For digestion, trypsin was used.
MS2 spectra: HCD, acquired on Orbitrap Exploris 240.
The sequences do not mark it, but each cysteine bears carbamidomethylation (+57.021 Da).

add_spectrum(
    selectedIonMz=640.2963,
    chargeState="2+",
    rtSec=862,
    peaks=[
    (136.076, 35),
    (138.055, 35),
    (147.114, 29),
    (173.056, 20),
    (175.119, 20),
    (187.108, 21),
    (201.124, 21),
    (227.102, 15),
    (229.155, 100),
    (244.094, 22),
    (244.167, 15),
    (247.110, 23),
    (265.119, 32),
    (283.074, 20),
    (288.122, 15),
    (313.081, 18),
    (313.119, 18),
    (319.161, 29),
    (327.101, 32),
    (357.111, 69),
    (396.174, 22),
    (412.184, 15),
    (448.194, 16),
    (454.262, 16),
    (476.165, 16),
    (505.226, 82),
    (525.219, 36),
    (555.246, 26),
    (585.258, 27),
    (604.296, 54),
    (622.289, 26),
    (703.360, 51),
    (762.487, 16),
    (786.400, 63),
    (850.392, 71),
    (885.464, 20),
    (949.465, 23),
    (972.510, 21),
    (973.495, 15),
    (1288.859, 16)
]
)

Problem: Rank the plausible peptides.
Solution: GDASVM[+15.9949]VVGEGDK
Chance of being right: 99%

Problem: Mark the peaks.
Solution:
mz,ion
147.114,y1
319.161,y3
505.226,y5
604.296,y6
703.360,y7
850.392,y8
949.465,y9
173.056,b2
244.094,b3
786.400,y8-64
885.464,y9-64
313.119,b4-18
412.184,b5-18

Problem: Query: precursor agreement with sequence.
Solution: Theoretical m/z = 640.2954, thus error = +1.5 ppm.

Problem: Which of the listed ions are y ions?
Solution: y1, y3, y5, y6, y7, y8 and y9.

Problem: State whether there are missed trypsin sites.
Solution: Zero.